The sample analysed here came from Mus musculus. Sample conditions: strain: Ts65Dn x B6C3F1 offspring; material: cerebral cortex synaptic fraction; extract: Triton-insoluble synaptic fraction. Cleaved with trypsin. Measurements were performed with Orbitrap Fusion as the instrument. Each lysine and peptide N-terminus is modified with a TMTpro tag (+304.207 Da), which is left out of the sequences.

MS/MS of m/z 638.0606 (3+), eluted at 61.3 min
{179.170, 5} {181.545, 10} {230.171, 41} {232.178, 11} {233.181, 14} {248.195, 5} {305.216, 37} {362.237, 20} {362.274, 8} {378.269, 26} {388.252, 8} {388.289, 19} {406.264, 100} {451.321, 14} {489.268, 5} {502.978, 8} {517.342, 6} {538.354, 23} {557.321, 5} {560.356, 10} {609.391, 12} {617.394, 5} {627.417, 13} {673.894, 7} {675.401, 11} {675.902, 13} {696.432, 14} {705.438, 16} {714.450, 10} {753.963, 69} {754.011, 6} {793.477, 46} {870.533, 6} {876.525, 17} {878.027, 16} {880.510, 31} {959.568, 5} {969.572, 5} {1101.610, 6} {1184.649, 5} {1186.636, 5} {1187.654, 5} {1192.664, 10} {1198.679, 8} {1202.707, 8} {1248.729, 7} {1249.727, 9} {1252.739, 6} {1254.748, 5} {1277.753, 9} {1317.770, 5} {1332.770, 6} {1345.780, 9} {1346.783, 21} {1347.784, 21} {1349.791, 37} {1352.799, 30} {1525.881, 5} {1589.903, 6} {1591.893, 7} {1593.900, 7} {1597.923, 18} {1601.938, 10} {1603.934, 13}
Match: TPPKSPSASK
Confidence in the match: confident
Competing matches: n/a
Elemental formula: C67[13C]21H149N15[15N]6O24; Mass error: -0.6 ppm; Bond coverage: 7 of 9; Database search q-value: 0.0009; Protein: Microtubule-associated protein tau (Mapt, P10637); Residues: 523-532; Observed mass: 1911.160 Da; Stretches of unproven order: P3-K4, P6-S7
Peak identities:
305.216  cleaved tag
378.269  a1+
406.264  b1+
451.321  y1+
502.978  y9+++
538.354  y2+
560.356  b5++
609.391  y3+
617.394  PKS internal
627.417  PPK internal
705.438  y8++
714.450  PPKS internal
753.963  y9++
793.477  y5+
880.510  y6+